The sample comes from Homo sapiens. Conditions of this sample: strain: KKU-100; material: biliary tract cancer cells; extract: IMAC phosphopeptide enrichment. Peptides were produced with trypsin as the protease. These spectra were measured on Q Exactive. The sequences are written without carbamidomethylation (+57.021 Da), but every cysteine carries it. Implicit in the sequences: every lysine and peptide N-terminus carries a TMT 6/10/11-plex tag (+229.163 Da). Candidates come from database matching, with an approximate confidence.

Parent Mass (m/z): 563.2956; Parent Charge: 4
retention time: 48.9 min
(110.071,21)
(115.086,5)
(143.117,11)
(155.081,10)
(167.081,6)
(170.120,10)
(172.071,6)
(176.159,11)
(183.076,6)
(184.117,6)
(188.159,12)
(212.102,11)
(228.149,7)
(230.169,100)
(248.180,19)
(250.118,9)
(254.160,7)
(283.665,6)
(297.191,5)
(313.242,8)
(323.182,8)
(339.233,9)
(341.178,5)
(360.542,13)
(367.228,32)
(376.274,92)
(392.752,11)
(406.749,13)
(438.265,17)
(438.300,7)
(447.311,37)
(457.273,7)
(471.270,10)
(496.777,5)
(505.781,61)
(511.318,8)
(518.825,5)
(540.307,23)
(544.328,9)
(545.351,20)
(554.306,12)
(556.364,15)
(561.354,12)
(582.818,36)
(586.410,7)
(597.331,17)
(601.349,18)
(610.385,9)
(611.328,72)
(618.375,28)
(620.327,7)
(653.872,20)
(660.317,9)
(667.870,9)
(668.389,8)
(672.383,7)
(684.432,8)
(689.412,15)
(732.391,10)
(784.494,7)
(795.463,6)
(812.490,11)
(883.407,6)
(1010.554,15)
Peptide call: RAAVGQES(+79.97)PGGLEAGNAK, probability 99%
Precursor error: -1.7 ppm
Cleavages seen: 9 of 17
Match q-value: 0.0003
Source protein: Sister chromatid cohesion protein PDS5 homolog A (PDS5A, Q29RF7)
Residues: 1298-1315
Stretches of unproven order: R1-G5, S8-G11, L12-E13
Ion assignments:
155.081 internal-PG
172.071 internal-GN
212.102 internal-PGG
230.169 tag ion
376.274 y1
406.749 b6^2
447.311 y2
471.270 b7^2
505.781 b8-H3PO4^2
511.318 b3-NH3
544.328 y3-NH3
554.306 b9-H3PO4^2
561.354 y3
582.818 b10-H3PO4^2
601.349 y4-NH3
610.385 b4-NH3
611.328 b11-H3PO4^2
618.375 y4
660.317 b11^2
667.870 b12-H3PO4^2
672.383 y5-NH3
684.432 b5
689.412 y5
732.391 b13-H3PO4^2
784.494 a6
795.463 b6-NH3
812.490 b6
1010.554 b8-H3PO4